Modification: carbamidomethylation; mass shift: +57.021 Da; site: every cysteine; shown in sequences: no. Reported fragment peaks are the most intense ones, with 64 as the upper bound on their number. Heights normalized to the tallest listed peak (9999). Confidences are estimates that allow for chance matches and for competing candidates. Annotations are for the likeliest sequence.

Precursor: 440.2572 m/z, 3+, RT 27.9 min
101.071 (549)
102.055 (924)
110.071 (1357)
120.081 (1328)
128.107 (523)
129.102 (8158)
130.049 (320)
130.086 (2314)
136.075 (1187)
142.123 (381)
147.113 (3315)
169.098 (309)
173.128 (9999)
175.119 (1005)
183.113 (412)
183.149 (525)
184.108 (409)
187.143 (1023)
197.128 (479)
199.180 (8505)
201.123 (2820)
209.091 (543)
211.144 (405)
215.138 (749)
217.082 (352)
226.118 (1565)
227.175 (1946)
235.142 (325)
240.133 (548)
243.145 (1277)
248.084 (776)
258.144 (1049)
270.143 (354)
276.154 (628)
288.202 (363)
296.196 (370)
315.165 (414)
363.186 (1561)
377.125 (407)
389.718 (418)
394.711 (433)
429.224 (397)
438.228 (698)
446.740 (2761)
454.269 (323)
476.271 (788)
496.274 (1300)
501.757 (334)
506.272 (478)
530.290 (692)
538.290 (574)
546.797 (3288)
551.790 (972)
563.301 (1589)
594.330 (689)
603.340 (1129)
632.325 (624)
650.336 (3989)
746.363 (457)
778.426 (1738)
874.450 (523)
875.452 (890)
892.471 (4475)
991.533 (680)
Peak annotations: 173.128 internal-TV-CO; 199.180 a2; 129.102 y1-H2O; 892.471 y8; 650.336 y6; 147.113 y1; 546.797 y10²⁺; 201.123 internal-TV; 446.740 y8²⁺; 130.086 y1-NH3; 227.175 b2; 778.426 y7; 563.301 y5; 363.186 y3; 496.274 y9²⁺; 243.145 internal-NK; 603.340 y11²⁺; 258.144 y2-H2O; 187.143 internal-LT-CO; 102.055 Imm-E; 875.452 y8-NH3; 476.271 y4; 215.138 internal-LT; 438.228 y8-NH3²⁺; 594.330 y11-H2O²⁺; 991.533 y9; 276.154 y2; 632.325 y6-H2O; 197.128 internal-LT-H2O; 389.718 y7²⁺; 315.165 internal-TVN; 183.113 internal-TV-H2O; 217.082 internal-SE
Suggested sequence: LLTVNKSSLSEK
How sure: secure, 99%
Mods: none | Monoisotopic mass: 1317.7504 Da | Explained intensity: 79% | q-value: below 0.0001 | Stretches of unproven order: none

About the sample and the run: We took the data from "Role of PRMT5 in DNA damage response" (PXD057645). Biological source: Homo sapiens. Experimental condition: treatment: untreated. Protease: trypsin. Mass spectrometer Orbitrap Exploris 240, fragmentation HCD.